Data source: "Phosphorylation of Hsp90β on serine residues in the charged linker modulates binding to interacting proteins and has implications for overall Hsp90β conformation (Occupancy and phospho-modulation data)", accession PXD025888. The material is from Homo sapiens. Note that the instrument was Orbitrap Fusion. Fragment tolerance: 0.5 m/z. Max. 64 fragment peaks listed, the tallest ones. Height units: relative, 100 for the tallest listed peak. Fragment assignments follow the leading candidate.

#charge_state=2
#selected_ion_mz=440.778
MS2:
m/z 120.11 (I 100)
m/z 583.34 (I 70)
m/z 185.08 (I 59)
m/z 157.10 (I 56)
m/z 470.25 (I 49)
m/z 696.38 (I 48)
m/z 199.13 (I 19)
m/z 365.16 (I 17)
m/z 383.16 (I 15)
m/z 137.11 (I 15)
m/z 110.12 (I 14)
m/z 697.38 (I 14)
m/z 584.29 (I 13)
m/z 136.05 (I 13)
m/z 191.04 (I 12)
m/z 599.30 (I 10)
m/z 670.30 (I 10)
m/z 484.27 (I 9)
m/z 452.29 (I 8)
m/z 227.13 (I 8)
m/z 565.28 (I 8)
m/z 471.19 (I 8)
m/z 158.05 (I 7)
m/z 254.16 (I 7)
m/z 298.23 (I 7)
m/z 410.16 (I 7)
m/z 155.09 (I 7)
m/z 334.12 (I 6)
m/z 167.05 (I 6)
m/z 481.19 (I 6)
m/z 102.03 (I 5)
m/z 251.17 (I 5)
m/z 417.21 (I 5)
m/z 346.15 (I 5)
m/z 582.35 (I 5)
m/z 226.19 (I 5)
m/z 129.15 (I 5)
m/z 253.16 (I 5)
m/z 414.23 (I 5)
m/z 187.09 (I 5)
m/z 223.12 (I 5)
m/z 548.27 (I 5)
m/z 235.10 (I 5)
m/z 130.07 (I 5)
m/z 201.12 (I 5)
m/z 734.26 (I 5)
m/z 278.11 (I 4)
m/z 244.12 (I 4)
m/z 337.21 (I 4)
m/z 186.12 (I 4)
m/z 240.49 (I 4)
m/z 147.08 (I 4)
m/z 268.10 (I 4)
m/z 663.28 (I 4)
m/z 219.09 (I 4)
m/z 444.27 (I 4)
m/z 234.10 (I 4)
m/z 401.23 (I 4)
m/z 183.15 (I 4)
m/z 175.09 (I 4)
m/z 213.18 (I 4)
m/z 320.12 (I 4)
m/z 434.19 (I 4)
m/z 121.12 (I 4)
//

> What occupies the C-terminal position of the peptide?
It is arginine (R).

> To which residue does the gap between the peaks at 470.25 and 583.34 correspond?
The gap amounts to 113.09; the matching residue is leucine or isoleucine (L/I) at residue mass 113.08.

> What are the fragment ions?
383.16 y3 +PTR(+10), 470.25 y4 +S, 583.34 y5 +L, 696.38 y6 +I, 298.23 b3 +ALI, 268.10 y2-18, 365.16 y3-18, 452.29 y4-18, 565.28 y5-18, 157.10 a2, 185.08 y1 or b2, 471.19 y4 isotope, 584.29 y5 isotope, 697.38 y6 isotope

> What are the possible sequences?
ALILSPTR(+10) (strong)